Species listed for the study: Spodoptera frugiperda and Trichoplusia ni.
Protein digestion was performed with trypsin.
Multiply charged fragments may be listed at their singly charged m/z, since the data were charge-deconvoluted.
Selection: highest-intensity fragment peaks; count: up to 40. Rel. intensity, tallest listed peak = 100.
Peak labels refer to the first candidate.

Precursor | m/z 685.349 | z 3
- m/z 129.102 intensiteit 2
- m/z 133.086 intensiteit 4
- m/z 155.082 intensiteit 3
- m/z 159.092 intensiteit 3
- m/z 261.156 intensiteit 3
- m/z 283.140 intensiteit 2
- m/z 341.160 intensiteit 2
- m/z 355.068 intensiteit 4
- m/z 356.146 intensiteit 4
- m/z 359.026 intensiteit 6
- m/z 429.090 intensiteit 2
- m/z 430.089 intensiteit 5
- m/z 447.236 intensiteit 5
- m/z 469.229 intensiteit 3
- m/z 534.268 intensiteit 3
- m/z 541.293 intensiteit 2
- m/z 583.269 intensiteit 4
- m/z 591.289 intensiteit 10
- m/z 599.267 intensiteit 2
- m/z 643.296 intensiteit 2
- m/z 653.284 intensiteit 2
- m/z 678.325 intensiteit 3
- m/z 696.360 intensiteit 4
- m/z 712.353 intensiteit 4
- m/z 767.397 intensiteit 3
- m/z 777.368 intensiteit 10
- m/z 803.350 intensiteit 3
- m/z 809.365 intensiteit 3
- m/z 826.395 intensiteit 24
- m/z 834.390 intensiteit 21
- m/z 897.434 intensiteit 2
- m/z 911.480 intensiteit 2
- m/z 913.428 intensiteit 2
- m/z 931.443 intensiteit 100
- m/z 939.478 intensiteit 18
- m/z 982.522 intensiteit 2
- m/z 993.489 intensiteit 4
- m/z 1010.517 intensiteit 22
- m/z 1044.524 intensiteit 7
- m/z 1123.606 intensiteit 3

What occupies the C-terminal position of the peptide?
K, that is, lysine.

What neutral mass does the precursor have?
From (m/z − 1.00728) × 3 we get 2053.025 Da.

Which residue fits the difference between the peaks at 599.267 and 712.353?
That is a gap of 113.086, so it matches leucine or isoleucine (L/I) (residue mass 113.084).

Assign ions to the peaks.
261.156: y3, 447.236: y4, 534.268: y5, 591.289: y6, 777.368: y7, 834.390: y8, 931.443: y9, 1044.524: y10, 599.267: b5, 712.353: b6, 826.395: b7, 939.478: b8, 1010.517: b9, 1123.606: b10, 129.102: y1-H2O, 913.428: y9-H2O, 809.365: b7-NH3, 993.489: b9-NH3, 911.480: a8, 982.522: a9, 155.082: int(PG), 341.160: int(PGW), 356.146: int(PEE), 469.229: int(PEEI), 583.269: int(PEEIN), 696.360: int(PEEINL), 159.092: immonium W

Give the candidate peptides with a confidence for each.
{"DKPEEINLALPGWGSWGGK": 0.99}